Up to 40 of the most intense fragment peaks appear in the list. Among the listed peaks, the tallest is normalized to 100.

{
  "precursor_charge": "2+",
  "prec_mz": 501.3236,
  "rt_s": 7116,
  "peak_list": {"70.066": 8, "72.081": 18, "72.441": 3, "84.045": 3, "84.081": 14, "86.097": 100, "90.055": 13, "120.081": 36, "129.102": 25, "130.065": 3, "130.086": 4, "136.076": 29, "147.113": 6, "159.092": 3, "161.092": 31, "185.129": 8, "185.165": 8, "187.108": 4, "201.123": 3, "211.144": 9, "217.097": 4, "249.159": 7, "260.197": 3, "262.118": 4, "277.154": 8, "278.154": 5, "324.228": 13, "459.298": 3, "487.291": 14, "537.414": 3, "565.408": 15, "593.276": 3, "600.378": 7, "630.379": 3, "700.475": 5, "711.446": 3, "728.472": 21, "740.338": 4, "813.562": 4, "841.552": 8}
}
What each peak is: 90.055 y1 +A; 161.092 y2 +A; 565.408 b5; 728.472 b6 +Y; 841.552 b7 +L; 711.446 b6-NH3; 537.414 a5; 700.475 a6; 813.562 a7; 185.129 internal LA; 211.144 internal LP; 249.159 internal IY-CO; 277.154 internal IY; 324.228 internal LPL; 487.291 internal PLIY; 600.378 internal PLIYL; 70.066 Imm-P; 84.081 Imm-K-NH3; 86.097 Imm-L/I; 136.076 Imm-Y
Rank 1: KLPLIYLAA
Conf.: 98%
Theoretical neutral mass: 1000.6321 Da
Error: +0.5 ppm
Cleavages seen: 4 of 8
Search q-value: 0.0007
Precursor neutral mass: 1000.633 Da
Cleavage: one end was not made by the enzyme

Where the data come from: Sample origin: Arabidopsis thaliana. Sample details: material: seedlings; time: 8 days growth, 6 h biotin labelling; medium: liquid medium; extract: streptavidin-purified biotinylated proteins, on-bead trypsin digest. The protein sample was treated with trypsin for digestion. The spectra were recorded on Q Exactive Plus.